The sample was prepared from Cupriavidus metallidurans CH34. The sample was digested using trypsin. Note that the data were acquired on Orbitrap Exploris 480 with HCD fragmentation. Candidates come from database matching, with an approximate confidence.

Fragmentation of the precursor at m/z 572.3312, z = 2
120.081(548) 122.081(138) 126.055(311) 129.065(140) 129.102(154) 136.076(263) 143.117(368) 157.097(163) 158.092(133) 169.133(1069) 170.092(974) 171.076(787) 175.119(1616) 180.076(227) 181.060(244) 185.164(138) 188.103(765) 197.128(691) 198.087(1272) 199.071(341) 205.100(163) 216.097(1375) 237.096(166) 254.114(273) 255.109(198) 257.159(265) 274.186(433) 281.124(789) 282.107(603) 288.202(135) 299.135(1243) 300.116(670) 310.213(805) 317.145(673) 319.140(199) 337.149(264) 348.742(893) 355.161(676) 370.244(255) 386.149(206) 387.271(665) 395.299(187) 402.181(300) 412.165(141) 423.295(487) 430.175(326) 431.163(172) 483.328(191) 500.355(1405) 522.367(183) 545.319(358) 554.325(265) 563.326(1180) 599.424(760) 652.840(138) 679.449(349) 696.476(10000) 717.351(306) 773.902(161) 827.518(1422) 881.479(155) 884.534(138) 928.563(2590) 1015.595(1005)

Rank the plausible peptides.
1) QSTMPVLLVR (99%)

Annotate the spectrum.
y6 696.476; y8 928.563; y1 175.119; y7 827.518; y4 500.355; b2 216.097; b2-H2O 198.087; b3-H2O 299.135; precursor-H2O 2+ 563.326; internal PV-CO 169.133; y9 1015.595; y6 2+ 348.742; internal PVL 310.213; a2 188.103; y5 599.424; internal PV 197.128; b3 317.145; b3-NH3 300.116; y3 387.271; internal PVLL 423.295; y2 274.186; y6-NH3 679.449; b2-NH3 199.071; b4-H2O 430.175; y2-NH3 257.159; y3-NH3 370.244; y4-NH3 483.328; internal PVLLV 522.367; b4-NH3 431.163; y1-NH3 158.092

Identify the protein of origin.
Universal stress protein, UspA family (uspA8, Q1LI08), residues 141 to 150.

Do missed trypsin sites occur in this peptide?
Zero.

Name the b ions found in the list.
b2 and b3.

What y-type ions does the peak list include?
y1, y2, y3, y4, y5, y6, y7, y8 and y9.